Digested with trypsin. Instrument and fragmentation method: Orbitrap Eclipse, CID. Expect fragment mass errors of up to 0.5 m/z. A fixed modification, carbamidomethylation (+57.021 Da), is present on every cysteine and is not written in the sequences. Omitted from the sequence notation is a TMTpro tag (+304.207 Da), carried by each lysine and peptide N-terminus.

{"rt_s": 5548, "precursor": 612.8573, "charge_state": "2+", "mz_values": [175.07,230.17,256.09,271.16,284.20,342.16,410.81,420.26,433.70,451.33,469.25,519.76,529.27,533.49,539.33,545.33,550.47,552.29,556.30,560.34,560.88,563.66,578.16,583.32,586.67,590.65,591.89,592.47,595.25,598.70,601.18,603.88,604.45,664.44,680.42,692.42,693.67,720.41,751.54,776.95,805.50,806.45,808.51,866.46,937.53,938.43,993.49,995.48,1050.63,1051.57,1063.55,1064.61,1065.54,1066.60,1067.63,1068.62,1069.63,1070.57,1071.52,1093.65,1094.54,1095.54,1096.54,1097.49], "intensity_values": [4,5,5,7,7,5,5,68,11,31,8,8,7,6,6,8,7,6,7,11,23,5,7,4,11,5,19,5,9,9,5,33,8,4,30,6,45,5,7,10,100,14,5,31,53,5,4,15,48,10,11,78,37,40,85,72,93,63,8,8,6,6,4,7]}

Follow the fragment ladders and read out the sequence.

Converting the precursor at m/z 612.8573 (2+) to neutral mass gives 1223.700 Da.

Take water plus a proton (19.018) as the start and read the y series from the C-terminus:
y1 175.07: +156.05 = R
y 545.33: +370.26 = a gap, not read here
y 692.42: +147.09 = F
y 805.50: +113.08 = L/I
Whole peptide (MH+) minus the last y ion: 419.21 = D with the terminal +304.21

b series (read from the N-terminus; start 1.007, a proton):
b1 420.26: +419.25 = D with the terminal +304.21
b3 680.42: +260.16 = a gap, perhaps E + M, or F + L/I, or L/I + M(+15.99), or P + Y
b4 866.46: +186.04 = W
b5 937.53: +71.07 = A
b6 1050.63: +113.10 = L/I
Whole peptide (MH+, less water) minus the last b ion: 156.07 = R

For the matched peptide, DLFWALR, the calculated mass is 1223.699 Da. The steps do not tell L from I, so the letters chosen there are not shown by the ladders.

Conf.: 99%
Fragment ions: 175.07 (y1), 271.16 (y2-NH3), 342.16 (y3-NH3), 420.26 (b1), 545.33 (y4), 603.88 (p-H2O(2+)), 680.42 (b3), 692.42 (y5), 805.50 (y6), 806.45 (y6+i), 866.46 (b4), 937.53 (b5), 938.43 (b5+i), 1050.63 (b6), 1051.57 (b6+i)